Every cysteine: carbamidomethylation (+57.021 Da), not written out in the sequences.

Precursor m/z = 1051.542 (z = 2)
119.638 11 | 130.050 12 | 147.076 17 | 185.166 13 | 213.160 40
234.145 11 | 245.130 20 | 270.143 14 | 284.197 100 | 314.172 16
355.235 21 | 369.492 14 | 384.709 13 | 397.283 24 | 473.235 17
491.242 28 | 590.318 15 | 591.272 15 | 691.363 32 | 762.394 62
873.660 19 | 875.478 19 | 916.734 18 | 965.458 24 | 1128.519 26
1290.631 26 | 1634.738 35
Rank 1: VIALASEEAEDVLATVEQSK - 0.90
PTMs: none
Molecular formula: C90H152N22O35
Calculated monoisotopic mass: 2101.0790 Da
Intensity explained: 55%
Fragment annotation: 234.145 [y2], 491.242 [y4], 590.318 [y5], 691.363 [y6], 762.394 [y7], 875.478 [y8], 213.160 [b2], 284.197 [b3], 397.283 [b4], 473.235 [y4-H2O], 185.166 [a2]

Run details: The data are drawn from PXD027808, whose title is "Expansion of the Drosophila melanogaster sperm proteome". Taxonomy: Drosophila melanogaster. Conditions of this sample: strain: w1118; material: sperm from seminal vesicles; time: 7 days old; medium: cornmeal medium. Protein cleavage by trypsin. The data come from Q Exactive.